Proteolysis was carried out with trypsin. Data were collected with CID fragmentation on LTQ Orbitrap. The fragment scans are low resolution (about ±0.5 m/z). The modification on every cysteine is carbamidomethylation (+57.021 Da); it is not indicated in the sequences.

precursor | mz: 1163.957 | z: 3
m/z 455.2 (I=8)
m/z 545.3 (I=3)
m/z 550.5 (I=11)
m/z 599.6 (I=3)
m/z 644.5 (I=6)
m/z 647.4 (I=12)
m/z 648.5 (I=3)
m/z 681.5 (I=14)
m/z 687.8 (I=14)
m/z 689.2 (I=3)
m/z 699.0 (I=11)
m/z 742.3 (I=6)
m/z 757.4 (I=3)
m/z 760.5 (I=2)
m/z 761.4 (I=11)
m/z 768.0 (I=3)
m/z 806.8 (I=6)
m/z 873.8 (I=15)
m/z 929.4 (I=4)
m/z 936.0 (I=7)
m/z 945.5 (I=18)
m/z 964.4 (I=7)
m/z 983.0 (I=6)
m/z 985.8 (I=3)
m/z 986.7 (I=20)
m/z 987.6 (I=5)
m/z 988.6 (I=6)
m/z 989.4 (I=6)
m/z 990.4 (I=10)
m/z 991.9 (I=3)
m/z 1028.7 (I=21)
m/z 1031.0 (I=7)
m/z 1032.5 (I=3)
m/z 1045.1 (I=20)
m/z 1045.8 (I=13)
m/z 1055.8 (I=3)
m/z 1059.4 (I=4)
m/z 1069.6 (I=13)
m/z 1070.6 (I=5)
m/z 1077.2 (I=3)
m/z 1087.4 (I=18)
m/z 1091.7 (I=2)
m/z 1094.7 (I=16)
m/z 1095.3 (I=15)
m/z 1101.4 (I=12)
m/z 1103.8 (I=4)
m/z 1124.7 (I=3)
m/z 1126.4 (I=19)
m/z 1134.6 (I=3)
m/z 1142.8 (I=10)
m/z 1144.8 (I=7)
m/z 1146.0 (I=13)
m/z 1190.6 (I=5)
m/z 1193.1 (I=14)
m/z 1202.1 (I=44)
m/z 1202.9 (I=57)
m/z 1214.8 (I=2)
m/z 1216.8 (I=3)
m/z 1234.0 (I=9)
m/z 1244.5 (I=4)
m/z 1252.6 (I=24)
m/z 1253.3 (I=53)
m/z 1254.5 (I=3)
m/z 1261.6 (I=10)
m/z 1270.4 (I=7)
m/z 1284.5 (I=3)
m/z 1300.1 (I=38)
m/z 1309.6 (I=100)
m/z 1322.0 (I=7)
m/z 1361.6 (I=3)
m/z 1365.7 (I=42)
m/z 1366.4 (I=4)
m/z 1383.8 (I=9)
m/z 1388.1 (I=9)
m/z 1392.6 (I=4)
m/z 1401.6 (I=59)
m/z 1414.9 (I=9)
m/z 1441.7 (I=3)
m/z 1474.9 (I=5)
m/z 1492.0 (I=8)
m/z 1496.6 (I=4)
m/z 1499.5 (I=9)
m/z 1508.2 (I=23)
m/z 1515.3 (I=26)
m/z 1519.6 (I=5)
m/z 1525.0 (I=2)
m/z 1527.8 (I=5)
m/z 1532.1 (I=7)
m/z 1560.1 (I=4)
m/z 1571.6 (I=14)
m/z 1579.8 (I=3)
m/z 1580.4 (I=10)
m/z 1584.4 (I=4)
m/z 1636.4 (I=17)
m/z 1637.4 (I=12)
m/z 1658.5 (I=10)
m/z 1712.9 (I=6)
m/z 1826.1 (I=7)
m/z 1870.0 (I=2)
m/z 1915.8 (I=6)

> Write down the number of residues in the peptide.
Residue count: 33.

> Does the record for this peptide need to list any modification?
Yes, this peptide carries oxidation on M2.

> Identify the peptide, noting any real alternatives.
#1 AM(ox)LEDIAILTGGTVISEDLGIKLESVTLDMLGR, probability 99%

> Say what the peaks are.
681.5 y12++
760.5 b7+
986.7 b9+
987.6 b9+ M+1
988.6 y18++
991.9 y9+
1045.1 y19++
1069.6 b10-H2O+
1070.6 b10-H2O+ M+1
1094.7 y20++
1103.8 y10-NH3+
1144.8 b11+
1202.1 y23++
1216.8 y11-NH3+
1234.0 y11+
1252.6 y24++
1309.6 y25++
1365.7 y26++
1383.8 b14-H2O+
1401.6 y27++
1474.9 y13+
1508.2 b29++
1532.1 y14+
1636.4 y31++
1658.5 b32++

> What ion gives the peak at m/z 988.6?
m/z 988.6 is assigned as y18++, that is, the last 18 residues (SEDLGIKLESVTLDMLGR), charge 2+.

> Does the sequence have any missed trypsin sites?
The missed-cleavage count is 1, with no cut after K22.

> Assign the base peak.
The ion y25++ gives the peak at m/z 1309.6; it corresponds to the last 25 residues (LTGGTVISEDLGIKLESVTLDMLGR), charge 2+.

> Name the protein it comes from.
Chaperonin GroEL (groEL, B5ZRD6, Rhizobium leguminosarum), residues 287 to 319.